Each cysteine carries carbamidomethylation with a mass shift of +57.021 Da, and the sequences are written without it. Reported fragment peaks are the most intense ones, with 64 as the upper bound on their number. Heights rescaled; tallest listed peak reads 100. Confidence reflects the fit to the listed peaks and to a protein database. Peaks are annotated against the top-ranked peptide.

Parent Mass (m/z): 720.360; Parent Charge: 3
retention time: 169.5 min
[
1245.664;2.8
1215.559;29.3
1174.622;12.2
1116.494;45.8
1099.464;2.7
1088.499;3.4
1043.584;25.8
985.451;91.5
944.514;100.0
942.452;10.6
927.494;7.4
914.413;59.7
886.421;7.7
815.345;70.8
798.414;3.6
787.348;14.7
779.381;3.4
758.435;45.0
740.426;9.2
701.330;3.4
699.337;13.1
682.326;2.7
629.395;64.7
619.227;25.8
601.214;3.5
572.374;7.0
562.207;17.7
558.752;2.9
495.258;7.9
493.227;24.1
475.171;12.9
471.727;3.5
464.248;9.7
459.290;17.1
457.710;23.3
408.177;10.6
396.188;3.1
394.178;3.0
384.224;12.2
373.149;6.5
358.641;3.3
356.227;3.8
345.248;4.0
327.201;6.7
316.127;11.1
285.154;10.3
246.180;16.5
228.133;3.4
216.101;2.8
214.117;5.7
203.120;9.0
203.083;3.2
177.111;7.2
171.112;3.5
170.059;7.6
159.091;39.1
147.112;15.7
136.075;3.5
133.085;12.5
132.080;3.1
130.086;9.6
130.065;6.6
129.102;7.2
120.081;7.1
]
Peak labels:
  147.112 y1 +K
  246.180 y2 +V
  345.248 y3 +V
  459.290 y4 +N
  572.374 y5 +L
  629.395 y6 +G
  758.435 y7 +E
  944.514 y8 +W
  1043.584 y9 +V
  1174.622 y10 +M
  1245.664 y11 +A
  475.171 b3 +[Carbamyl]-YMH
  562.207 b4 +S
  619.227 b5 +G
  358.641 b6²⁺ +P
  815.345 b7 +V
  408.177 b7²⁺
  914.413 b8 +V
  457.710 b8²⁺
  985.451 b9 +A
  493.227 b9²⁺
  1116.494 b10 +M
  558.752 b10²⁺
  1215.559 b11 +V
  129.102 y1-H2O
  130.086 y1-NH3
  740.426 y7-H2O
  927.494 y8-NH3
  464.248 y8-NH3²⁺
  601.214 b5-H2O
  787.348 a7
  886.421 a8
  1088.499 a10
  171.112 int(VA)
  203.083 int(AM)
  214.117 int(NV)
  228.133 int(LN)
  285.154 int(GLN)
  316.127 int(WE)
  327.201 int(LNV)
  373.149 int(WEG)
  384.224 int(GLNV)
  136.075 imm(Y)
  159.091 imm(W)
Rank 1: [Carbamyl]-YMHSGPVVAMVWEGLNVVK
Conf.: 0.99
Calculated monoisotopic mass: 2158.0704 Da; Matched intensity: 89%; Backbone bonds with an ion: 16 of 18; Protein match: Nucleoside diphosphate kinase A (NME1, P15531); Organism: Homo sapiens

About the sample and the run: Biological source: Homo sapiens. Conditions of this sample: run type: fraction series; strain: HEK293; material: cells; dose: 1 mg peptide; fraction: 03. Proteolysis: trypsin. Note that fragmentation was by HCD.